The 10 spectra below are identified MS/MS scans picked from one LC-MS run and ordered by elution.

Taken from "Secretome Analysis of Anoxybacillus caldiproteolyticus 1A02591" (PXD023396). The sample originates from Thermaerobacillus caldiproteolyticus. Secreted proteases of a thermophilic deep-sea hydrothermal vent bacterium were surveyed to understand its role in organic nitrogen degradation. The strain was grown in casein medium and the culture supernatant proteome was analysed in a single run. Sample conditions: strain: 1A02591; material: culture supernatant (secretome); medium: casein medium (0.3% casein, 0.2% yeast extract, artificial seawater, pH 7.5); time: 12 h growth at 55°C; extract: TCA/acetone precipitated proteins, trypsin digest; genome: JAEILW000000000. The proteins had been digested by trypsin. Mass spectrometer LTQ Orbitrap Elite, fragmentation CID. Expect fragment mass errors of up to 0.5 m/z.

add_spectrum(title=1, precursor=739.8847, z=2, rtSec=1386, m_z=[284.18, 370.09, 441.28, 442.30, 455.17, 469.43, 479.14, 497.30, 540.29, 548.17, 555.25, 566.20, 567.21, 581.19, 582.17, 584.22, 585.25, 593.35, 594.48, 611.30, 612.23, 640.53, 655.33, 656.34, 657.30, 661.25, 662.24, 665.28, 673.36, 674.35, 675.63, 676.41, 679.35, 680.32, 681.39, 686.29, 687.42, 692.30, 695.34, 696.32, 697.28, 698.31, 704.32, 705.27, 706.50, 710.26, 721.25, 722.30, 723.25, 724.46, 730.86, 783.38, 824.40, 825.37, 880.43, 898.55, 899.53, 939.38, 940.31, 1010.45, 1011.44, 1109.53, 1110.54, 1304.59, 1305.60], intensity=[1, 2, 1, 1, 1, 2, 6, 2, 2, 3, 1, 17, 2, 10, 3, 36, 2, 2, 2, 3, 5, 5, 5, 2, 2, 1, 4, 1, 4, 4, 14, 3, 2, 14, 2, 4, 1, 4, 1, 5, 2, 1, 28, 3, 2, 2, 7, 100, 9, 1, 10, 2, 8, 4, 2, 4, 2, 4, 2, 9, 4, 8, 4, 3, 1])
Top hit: KAGIVADKDYQDR [0.99]
Molecular formula: C63H103N19O22
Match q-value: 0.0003
Order taken from the database: G3-I4, Y10-D12
Assignments: y4 (581.19); y5 +D (696.32); y6 +K (824.40); y7 +D (939.38); y8 +A (1010.45); y9 +V (1109.53); y11^2 +GI (640.53); y12^2 +A (675.63); b5 (469.43); b7 +AD (655.33); b9 +KD (898.55); b12 +YQD (1304.59); y5-17 (679.35); b9-18 (880.43); precursor-18^2 (730.86); y4 iso1 (582.17); b7 iso1 (656.34); y5 iso1 (697.28); y6 iso1 (825.37); b9 iso1 (899.53); y7 iso1 (940.31); y8 iso1 (1011.44); y9 iso1 (1110.54); b12 iso1 (1305.60)

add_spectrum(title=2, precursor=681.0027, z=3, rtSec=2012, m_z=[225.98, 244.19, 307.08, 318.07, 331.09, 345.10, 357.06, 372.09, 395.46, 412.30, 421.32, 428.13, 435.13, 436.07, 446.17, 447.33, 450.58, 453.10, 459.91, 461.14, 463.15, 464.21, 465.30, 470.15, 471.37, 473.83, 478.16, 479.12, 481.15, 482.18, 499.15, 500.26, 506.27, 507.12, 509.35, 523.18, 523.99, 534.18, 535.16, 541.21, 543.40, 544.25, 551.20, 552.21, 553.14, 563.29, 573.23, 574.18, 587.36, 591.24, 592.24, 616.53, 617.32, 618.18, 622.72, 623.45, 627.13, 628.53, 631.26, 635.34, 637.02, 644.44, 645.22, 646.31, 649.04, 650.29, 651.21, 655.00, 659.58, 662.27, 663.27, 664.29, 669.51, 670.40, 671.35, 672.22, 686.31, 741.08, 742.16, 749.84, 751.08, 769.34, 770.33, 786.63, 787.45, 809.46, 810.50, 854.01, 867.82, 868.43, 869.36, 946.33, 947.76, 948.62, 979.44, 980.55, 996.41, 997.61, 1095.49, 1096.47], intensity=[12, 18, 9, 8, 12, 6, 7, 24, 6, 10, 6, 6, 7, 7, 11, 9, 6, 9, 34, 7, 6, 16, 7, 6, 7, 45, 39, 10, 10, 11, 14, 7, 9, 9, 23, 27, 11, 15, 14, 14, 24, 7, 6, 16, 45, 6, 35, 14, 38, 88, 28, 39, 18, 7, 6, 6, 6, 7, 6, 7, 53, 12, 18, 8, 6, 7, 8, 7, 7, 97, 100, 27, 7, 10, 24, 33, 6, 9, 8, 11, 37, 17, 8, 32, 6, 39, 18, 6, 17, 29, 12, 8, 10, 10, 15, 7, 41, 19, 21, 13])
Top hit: LTGRDEHHVQVVEAYC[Carbamidomethyl]K [0.99]
Molecular formula: C87H137N27O28S
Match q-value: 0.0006
Order taken from the database: L1-R4, C16-K17
Assignments: y2 +C[Carbamidomethyl]K (307.08); y3 +Y (470.15); y4 +A (541.21); y5 +E (670.40); y6 +V (769.34); y7 +V (868.43); y8 +Q (996.41); y8^2 (499.15); y9 +V (1095.49); y10^2 +H (616.53); y12^2 +EH (749.84); b4 (428.13); b5 +D (543.40); b6 +E (672.22); b7 +H (809.46); b8 +H (946.33); b8^2 (473.83); b10^2 +VQ (587.36); b11^2 +V (637.02); b12^2 +V (686.31); b13^2 +E (751.08); b14^2 +A (786.63); b15^2 +Y (867.82); a3 (244.19); b9^2 or y4-18 (523.18); b5 iso1 (544.25); y6 iso1 (770.33); b7 iso1 (810.50); y7 iso1 (869.36); y8 iso1 (997.61); y9 iso1 (1096.47)

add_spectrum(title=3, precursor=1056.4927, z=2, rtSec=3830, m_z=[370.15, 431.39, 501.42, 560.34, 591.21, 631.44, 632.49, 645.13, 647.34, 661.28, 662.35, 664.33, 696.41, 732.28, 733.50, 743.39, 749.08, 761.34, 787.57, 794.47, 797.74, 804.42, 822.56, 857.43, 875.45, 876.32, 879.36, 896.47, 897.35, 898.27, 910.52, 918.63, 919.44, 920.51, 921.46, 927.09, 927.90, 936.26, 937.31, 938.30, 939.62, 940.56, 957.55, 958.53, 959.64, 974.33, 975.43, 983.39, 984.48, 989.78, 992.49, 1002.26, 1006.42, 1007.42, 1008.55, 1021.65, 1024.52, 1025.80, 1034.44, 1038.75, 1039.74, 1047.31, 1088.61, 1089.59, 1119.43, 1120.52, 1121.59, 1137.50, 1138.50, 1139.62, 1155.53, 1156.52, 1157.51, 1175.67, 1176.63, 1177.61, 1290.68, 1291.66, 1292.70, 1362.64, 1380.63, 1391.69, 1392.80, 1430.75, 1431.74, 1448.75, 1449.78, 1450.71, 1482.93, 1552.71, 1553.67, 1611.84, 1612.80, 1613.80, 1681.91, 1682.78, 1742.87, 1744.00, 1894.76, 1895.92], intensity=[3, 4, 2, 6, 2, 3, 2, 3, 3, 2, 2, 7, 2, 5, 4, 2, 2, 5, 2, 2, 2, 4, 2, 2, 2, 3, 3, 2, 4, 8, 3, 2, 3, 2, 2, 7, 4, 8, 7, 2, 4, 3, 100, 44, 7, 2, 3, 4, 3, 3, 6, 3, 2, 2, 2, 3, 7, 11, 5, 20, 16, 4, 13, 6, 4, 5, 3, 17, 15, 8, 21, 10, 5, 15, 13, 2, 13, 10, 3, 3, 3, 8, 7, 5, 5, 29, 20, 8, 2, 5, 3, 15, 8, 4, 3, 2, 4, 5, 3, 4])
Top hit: LQQMYGTDSMPQTAENVAK [0.99]
Molecular formula: C88H142N24O32S2
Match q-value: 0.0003
Order taken from the database: L1-Q2, P11-Q12, N16-V17, A18-K19
Assignments: y4 (431.39); y5 +E (560.34); y6 +A (631.44); y9 +PQT (957.55); y10 +M (1088.61); y11 +S (1175.67); y12 +D (1290.68); y13 +T (1391.69); y13^2 (696.41); y14 +G (1448.75); y15 +Y (1611.84); y16 +M (1742.87); y17^2 +Q (936.26); b3 +LQQ (370.15); b4 +M (501.42); b5 +Y (664.33); b7 +GT (822.56); b9 +DS (1024.52); b10 +M (1155.53); b12 +PQ (1380.63); b14 +TA (1552.71); b15 +E (1681.91); b17 +NV (1894.76); y9-18 (939.62); y14-18 (1430.75); b5-17 (647.34); b7-18 (804.42); b8-18 (919.44); b9-18 (1006.42); b9-17 (1007.42); b10-18 (1137.50); b12-18 (1362.64); a7 (794.47); y9 iso1 (958.53); y10 iso1 (1089.59); b10 iso1 (1156.52); y11 iso1 (1176.63); y12 iso1 (1291.66); y13 iso1 (1392.80); y14 iso1 (1449.78); b14 iso1 (1553.67); y15 iso1 (1612.80); b15 iso1 (1682.78); y16 iso1 (1744.00); b17 iso1 (1895.92)

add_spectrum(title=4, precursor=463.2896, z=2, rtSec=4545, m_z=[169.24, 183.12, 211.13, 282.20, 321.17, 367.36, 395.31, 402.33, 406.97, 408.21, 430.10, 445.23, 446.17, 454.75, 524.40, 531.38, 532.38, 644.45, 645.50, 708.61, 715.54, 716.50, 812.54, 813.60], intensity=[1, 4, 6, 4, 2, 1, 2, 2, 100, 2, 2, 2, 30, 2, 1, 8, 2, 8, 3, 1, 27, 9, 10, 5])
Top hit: LPAIEALAK [0.99]
Molecular formula: C43H76N10O12
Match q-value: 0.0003
Order taken from the database: A6-K9
Assignments: y5 (531.38); y6 +I (644.45); y7 +A (715.54); y8 +P (812.54); y8^2 (406.97); b2 +LP (211.13); b3 +A (282.20); b4 +I (395.31); b5 +E (524.40); a2 (183.12); y5 iso1 (532.38); y6 iso1 (645.50); y7 iso1 (716.50); y8 iso1 (813.60)

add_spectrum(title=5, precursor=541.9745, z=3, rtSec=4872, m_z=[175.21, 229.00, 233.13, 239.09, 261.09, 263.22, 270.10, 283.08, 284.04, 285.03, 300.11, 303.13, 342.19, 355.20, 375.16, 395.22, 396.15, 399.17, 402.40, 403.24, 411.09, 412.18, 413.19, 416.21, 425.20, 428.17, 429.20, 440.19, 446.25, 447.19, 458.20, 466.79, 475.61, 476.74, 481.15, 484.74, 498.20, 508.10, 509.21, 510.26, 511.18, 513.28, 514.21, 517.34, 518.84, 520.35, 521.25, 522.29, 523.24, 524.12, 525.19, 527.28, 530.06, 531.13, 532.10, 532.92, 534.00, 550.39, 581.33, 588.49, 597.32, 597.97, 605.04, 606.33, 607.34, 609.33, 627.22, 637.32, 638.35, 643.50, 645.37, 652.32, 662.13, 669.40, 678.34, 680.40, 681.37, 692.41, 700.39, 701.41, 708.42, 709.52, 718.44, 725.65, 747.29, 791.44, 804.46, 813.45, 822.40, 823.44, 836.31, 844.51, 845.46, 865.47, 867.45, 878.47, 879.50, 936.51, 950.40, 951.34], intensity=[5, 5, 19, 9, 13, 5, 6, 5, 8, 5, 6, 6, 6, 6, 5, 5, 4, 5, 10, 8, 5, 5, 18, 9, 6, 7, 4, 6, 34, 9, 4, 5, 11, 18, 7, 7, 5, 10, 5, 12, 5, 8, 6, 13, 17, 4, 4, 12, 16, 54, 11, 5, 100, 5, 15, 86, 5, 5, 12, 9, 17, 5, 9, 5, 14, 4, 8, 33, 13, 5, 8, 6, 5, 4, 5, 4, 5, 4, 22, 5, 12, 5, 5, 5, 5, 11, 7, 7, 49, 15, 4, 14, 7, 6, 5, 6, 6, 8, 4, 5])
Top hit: LGLEPAPISTQTLQR [0.90]
Molecular formula: C71H122N20O23
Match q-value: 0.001
Order taken from the database: L1-L3
Assignments: y1 +R (175.21); y2 +Q (303.13); y3 +L (416.21); y4 +T (517.34); y5 +Q (645.37); y9^2 (522.29); b3 +LGL (284.04); b4 +E (413.19); b5 +P (510.26); b6 +A (581.33); b7 +P (678.34); b8 +I (791.44); b9 +S (878.47); b12^2 +TQT (605.04); b5 iso1 (511.18)

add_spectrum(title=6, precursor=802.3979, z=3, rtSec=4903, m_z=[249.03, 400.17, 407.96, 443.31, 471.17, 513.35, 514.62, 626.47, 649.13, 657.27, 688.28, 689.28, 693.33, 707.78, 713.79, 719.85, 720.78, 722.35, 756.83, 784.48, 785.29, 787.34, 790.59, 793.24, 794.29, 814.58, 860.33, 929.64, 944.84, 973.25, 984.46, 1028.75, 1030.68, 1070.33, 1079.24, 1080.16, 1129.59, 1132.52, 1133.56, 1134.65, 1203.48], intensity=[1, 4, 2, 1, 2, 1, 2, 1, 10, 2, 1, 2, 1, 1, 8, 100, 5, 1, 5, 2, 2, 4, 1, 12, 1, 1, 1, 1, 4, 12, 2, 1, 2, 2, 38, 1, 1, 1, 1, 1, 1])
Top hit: FTPDGPAFHYEDVDTSLIKPR [0.99]
Molecular formula: C110H161N27O34
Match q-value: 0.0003
Order taken from the database: F1-T2, P6-Y10, E11-D14, T15-I18, K19-R21
Assignments: y3 +KPR (400.17); y7^2 (407.96); y16^2 (944.84); y17^2 +G (973.25); y17^3 (649.13); y18^2 +D (1030.68); y19^2 +P (1079.24); y19^3 (719.85); b10 (1133.56); y6 or y19-18^3 (713.79)

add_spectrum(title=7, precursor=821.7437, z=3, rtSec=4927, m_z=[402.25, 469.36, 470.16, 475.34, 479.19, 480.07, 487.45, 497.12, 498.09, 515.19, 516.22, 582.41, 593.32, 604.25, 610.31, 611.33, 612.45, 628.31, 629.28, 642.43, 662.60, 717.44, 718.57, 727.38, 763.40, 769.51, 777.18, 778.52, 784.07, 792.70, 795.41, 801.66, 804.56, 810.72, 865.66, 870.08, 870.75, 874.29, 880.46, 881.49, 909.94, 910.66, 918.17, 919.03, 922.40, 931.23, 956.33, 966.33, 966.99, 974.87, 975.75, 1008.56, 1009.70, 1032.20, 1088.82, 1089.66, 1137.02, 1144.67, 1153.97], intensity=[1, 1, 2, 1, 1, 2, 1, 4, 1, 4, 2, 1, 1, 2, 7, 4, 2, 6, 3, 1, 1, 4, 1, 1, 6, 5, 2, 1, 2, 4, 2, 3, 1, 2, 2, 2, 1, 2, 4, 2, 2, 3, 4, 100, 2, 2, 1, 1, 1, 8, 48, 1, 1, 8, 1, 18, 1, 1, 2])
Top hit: GTQDILPGETEKWQYIEQTAR [0.99]
Molecular formula: C108H167N29O37
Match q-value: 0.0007
Order taken from the database: G1-I5, P7-Q14, Y15-I16, E17-R21
Assignments: y5 (604.25); y7 +YI (880.46); b5 (515.19); b6 +L (628.31); b5-18 (497.12); b6-18 (610.31); b5-18 iso1 (498.09); b5 iso1 (516.22); y7 iso1 (881.49)

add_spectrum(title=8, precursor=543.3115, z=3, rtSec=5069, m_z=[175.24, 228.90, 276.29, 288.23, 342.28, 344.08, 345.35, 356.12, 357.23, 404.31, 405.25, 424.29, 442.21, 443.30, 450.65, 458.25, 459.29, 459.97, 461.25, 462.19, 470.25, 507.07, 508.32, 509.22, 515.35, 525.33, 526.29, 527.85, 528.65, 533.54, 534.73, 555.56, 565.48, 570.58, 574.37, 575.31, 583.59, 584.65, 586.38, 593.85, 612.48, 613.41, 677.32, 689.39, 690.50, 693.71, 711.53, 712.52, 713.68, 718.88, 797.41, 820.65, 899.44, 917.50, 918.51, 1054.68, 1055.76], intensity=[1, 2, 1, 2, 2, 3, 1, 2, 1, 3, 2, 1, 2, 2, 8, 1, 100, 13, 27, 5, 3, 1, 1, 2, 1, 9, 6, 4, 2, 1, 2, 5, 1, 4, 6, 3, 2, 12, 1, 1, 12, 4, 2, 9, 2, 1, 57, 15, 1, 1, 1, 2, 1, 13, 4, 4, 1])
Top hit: KISIIGVPMDLGQTR [0.99]
Molecular formula: C71H126N20O21S
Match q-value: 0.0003
Order taken from the database: K1-I4, P8-M9, Q13-R15
Assignments: y3 +QTR (404.31); y4 +G (461.25); y5 +L (574.37); y6 +D (689.39); y8 +PM (917.50); y8^2 (459.29); b4 (442.21); b5 +I (555.56); b6 +G (612.48); b7 +V (711.53); b9^2 +PM (470.25); b10 +D (1054.68); b10^2 (527.85); b11^2 +L (584.65); y8-18^2 or y8-17^2 (450.65); y4 iso1 (462.19); y5 iso1 (575.31); b6 iso1 (613.41); y6 iso1 (690.50); b7 iso1 (712.52); y8 iso1 (918.51); b10 iso1 (1055.76)

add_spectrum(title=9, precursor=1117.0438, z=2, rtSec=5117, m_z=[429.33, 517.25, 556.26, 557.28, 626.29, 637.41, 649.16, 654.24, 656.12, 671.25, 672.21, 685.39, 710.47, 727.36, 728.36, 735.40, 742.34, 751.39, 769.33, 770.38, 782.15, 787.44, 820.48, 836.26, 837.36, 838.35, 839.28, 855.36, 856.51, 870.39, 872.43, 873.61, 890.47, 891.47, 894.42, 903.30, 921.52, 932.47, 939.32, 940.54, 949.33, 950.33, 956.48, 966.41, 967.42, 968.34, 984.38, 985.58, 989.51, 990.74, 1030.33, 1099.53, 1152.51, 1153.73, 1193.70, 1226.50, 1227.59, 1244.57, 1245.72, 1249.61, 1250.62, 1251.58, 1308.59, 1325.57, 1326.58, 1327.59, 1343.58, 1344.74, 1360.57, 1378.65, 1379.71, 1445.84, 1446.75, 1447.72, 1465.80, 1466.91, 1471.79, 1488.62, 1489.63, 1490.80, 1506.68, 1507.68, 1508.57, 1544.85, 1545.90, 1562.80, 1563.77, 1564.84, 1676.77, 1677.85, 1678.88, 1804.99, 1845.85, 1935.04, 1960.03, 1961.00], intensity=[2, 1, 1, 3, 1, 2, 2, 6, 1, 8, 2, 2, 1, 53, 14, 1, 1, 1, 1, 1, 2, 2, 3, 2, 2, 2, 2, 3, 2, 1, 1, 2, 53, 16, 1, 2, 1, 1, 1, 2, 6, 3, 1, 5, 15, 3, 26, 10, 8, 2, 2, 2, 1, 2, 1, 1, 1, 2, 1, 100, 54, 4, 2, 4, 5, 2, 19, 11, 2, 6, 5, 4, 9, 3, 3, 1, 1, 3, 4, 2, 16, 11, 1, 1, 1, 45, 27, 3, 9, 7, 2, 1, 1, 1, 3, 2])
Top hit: WIEQNPSEPYVYPLQDVR [0.90]
Molecular formula: C103H149N25O31
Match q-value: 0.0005
Order taken from the database: W1-Q4, P9-Y10, P13-D16, V17-R18
Assignments: y6 (727.36); y7 +Y (890.47); y8 +V (989.51); y10 +PY (1249.61); y11 +E (1378.65); y12 +S (1465.80); y13 +P (1562.80); y13^2 (782.15); y14 +N (1676.77); b4 (557.28); b5 +N (671.25); b7 +PS (855.36); b8 +E (984.38); b10 +PY (1244.57); b11 +V (1343.58); b12 +Y (1506.68); b16 (1960.03); b5-17 (654.24); b8-18 (966.41); b8-17 (967.42); b11-18 (1325.57); b11-17 (1326.58); b12-18 (1488.62); b12-17 (1489.63); b5 iso1 (672.21); y6 iso1 (728.36); b7 iso1 (856.51); y7 iso1 (891.47); b8-17 iso1 (968.34); b8 iso1 (985.58); b10 iso1 (1245.72); y10 iso1 (1250.62); b11-17 iso1 (1327.59); b11 iso1 (1344.74); y11 iso1 (1379.71); y12 iso1 (1466.91); b12-17 iso1 (1490.80); b12 iso1 (1507.68); y13 iso1 (1563.77); y14 iso1 (1677.85); b16 iso1 (1961.00)

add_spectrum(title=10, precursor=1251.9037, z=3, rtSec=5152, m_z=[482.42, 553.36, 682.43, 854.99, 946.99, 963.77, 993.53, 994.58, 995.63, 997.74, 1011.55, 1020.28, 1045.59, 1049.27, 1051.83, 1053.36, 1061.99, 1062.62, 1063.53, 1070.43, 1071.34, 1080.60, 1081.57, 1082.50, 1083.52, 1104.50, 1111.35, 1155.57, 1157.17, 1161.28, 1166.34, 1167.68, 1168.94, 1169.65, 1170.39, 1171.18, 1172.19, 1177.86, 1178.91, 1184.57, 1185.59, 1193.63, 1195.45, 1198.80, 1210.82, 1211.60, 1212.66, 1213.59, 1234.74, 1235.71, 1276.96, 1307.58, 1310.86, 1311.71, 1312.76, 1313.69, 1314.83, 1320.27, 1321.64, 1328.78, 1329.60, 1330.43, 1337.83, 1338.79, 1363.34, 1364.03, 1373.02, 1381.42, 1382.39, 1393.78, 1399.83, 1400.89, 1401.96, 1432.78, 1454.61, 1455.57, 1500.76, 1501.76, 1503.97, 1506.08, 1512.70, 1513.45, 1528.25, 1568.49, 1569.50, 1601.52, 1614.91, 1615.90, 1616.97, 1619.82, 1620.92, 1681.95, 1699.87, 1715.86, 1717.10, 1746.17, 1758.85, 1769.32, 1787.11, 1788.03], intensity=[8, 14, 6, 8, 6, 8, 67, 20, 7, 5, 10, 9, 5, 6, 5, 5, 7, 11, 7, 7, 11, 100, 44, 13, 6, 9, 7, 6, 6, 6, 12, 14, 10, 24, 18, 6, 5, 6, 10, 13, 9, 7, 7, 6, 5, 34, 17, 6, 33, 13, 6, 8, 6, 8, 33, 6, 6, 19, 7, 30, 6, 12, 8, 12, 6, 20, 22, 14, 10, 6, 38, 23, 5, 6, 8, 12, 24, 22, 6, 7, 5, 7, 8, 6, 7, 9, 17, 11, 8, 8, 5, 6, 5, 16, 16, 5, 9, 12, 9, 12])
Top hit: QIFETIDEHAPESC[Carbamidomethyl]YFATNTSTMSPTEIASFTK [0.98]
Molecular formula: C164H245N39O58S2
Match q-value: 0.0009
Order taken from the database: Q1-D7, E8-A10, P11-C14, Y15-A17, P25-I28, S30-K33
Assignments: y4 (482.42); y5 +A (553.36); y9 (993.53); y10 +S (1080.60); y11 +M (1211.60); y12 +T (1312.76); y13 +S (1399.83); y14 +T (1500.76); y15 +N (1614.91); y16 +T (1715.86); y19^2 +YFA (1049.27); y26^2 (1454.61); b10 (1184.57); b17^2 (1020.28); b18^2 +T (1070.43); b23^2 (1337.83); b24^2 +S (1381.42); b28^2 (1601.52); y10-18 (1062.62); y11-18 (1193.63); b23-18^2 (1328.78); y9 iso1 (994.58); y10 iso1 (1081.57); b10 iso1 (1185.59); y11 iso1 (1212.66); y12 iso1 (1313.69); y13 iso1 (1400.89); y14 iso1 (1501.76); y15 iso1 (1615.90)